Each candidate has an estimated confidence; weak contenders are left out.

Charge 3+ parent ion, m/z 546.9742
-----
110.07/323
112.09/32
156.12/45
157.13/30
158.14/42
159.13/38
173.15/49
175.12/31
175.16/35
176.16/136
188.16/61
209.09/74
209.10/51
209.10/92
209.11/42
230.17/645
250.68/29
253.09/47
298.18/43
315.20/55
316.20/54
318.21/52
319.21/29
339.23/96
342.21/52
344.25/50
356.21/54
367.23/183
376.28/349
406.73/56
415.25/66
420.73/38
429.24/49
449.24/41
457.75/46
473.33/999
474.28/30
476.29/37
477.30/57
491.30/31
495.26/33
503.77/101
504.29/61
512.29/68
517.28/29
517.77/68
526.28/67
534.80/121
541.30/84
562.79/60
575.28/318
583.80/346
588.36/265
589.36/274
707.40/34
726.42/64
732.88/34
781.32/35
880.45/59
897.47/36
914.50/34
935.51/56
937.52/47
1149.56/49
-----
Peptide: (tmt)-RRGEEGHDPK(tmt), confident, 99%
Molecular formula: C63[13C]8H117N21[15N]2O21; Error: +0.3 ppm; Matched intensity: 60%; Bonds covered: 5 of 9; Taxon: Homo sapiens; Observed mass: 1637.901 Da
Peak identities:
473.33,y2
230.17,whole tag
376.28,y1
583.80,b8²⁺
110.07,immonium H
575.28,b8-NH3²⁺
588.36,y3
541.30,parent-NH3³⁺
517.77,b7-NH3²⁺
526.28,b7²⁺
356.21,b4-NH3²⁺
429.24,b5²⁺
1149.56,b8-NH3
253.09,int HD
457.75,b6²⁺
449.24,b6-NH3²⁺
420.73,b5-NH3²⁺
897.47,b6-NH3
707.40,y4-H2O
914.50,b6
112.09,immonium R-NH3
517.28,b7-H2O²⁺

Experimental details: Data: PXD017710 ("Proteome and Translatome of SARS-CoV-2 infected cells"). The origin of the sample is Homo sapiens. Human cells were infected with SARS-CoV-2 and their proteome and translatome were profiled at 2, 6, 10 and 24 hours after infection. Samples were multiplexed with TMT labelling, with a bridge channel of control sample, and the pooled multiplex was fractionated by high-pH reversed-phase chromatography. Sample conditions: run type: fraction series; material: cells; fraction: 3. Enzyme: trypsin. Acquired on Q Exactive HF with HCD.